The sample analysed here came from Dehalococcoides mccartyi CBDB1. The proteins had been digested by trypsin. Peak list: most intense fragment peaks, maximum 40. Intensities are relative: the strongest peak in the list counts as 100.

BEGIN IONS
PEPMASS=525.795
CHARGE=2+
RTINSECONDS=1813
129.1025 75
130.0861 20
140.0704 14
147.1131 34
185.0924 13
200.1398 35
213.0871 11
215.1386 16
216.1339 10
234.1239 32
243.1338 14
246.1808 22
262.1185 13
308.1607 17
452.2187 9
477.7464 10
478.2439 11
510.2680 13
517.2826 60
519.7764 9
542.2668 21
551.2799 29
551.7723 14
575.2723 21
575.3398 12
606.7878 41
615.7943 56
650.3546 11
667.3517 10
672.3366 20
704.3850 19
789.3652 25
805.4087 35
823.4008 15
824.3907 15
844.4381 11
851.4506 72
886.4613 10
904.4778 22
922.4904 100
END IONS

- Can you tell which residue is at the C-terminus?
  K, lysine.

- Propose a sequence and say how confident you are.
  {"KAFEETVVK": 0.99}

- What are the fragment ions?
  129.1025 is y1-H2O | 130.0861 is y1-NH3 | 147.1131 is y1 | 200.1398 is b2 | 215.1386 is y4-NH3^2+ | 246.1808 is y2 | 517.2826 is precursor-NH3^2+ | 575.3398 is y5 | 704.3850 is y6 | 805.4087 is b7 | 851.4506 is y7 | 886.4613 is b8-H2O | 904.4778 is b8 | 922.4904 is y8

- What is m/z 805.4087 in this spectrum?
  You are looking at b7 at m/z 805.4087, which corresponds to the first 7 residues (KAFEETV), charge 1+.

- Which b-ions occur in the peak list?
  b2, b7 and b8.

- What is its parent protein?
  Pyruvic-ferredoxin oxidoreductase, gammasubunit (porG, A0A916NUS5), residues 177 to 185.